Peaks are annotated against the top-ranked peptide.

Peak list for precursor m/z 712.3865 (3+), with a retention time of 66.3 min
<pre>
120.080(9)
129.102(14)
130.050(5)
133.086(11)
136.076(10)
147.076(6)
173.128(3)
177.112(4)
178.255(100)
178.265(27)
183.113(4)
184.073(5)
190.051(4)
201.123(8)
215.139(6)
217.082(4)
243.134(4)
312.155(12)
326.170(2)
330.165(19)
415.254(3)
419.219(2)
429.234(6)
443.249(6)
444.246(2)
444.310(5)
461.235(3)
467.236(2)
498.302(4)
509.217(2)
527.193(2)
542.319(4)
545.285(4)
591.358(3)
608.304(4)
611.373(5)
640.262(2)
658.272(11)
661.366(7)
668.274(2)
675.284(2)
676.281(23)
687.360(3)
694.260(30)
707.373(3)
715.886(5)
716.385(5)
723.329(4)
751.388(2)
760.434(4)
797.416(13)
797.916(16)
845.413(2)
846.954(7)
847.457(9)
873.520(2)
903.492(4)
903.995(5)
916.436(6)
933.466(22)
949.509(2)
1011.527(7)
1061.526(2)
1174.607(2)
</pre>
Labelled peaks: {"461.235": "y4+", "608.304": "y5+ +F", "723.329": "y6+ +D", "933.466": "y8+ +PL", "467.236": "y8++", "1061.526": "y9+ +Q", "1174.607": "y10+ +L", "715.886": "y13++ +GAK", "797.416": "y14++ +Y", "846.954": "y15++ +V", "903.492": "y16++ +L", "1011.527": "y18++ +SE", "201.123": "b2+ +IS", "330.165": "b3+ +E", "443.249": "b4+ +L", "542.319": "b5+ +V", "916.436": "y8-NH3+", "707.373": "y13-NH3++", "183.113": "b2-H2O+", "312.155": "b3-H2O+", "173.128": "a2+", "415.254": "a4+", "326.170": "int. PLD", "429.234": "int. SELV", "120.080": "Imm-F", "136.076": "Imm-Y", "716.385": "y13++ M+1", "797.916": "y14++ M+1", "847.457": "y15++ M+1", "903.995": "y16++ M+1"}
Putative peptide: ISELVYGAKLQPLDFKENA [confident, 99%]
Molecular formula: C98H155N23O30 | Monoisotopic mass: 2134.1310 Da | Explained intensity: 40% | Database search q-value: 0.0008 | From protein: Antithrombin-III (SERPINC1, P01008) | Species: Homo sapiens | Measured neutral mass: 2134.138 Da

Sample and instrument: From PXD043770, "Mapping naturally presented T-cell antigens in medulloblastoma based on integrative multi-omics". Sampled organism(s): Homo sapiens. Enzyme: none (no digestion step). Instrument: Orbitrap Fusion Lumos; fragmentation: HCD.